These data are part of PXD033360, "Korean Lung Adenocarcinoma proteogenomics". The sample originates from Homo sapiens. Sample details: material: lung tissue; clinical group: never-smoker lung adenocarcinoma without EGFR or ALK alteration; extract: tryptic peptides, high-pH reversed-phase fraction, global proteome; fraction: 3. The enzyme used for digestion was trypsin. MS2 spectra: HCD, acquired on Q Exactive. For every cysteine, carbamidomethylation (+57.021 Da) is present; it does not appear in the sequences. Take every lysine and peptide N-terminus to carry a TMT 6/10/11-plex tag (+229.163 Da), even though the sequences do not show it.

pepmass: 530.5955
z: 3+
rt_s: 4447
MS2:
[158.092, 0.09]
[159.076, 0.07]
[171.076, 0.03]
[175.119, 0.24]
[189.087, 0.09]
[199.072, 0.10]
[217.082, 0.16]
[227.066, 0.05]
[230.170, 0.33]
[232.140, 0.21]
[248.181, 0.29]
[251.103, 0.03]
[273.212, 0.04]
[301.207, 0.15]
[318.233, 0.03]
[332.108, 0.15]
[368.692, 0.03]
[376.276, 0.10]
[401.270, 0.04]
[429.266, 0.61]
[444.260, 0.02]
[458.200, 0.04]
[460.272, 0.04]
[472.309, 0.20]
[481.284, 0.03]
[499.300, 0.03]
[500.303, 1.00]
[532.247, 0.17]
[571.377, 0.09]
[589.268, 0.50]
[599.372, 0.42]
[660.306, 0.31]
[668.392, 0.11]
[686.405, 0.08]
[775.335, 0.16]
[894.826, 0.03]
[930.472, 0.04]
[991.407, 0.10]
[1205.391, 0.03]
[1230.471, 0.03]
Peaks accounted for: {"175.119": "y1 +R", "232.140": "y2 +G", "532.247": "y5 +GNE", "589.268": "y6 +G", "660.306": "y7 +A", "775.335": "y8 +D", "991.407": "y10 +SE", "301.207": "b1 +A", "429.266": "b2 +Q", "500.303": "b3 +A", "599.372": "b4 +V", "686.405": "b5 +S", "930.472": "b7 +ED", "158.092": "y1-NH3", "458.200": "y4-NH3", "668.392": "b5-H2O", "273.212": "a1", "401.270": "a2", "472.309": "a3", "571.377": "a4", "189.087": "internal SE-CO", "199.072": "internal SE-H2O", "217.082": "internal SE", "332.108": "internal SED", "230.170": "whole tag"}
Peptide: AQAVSEDAGGNEGR (99%)
Modifications: only the fixed ones; Calculated mass: 1588.7644 Da; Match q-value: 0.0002; From protein: Eukaryotic translation initiation factor 3 subunit B (EIF3B, P55884)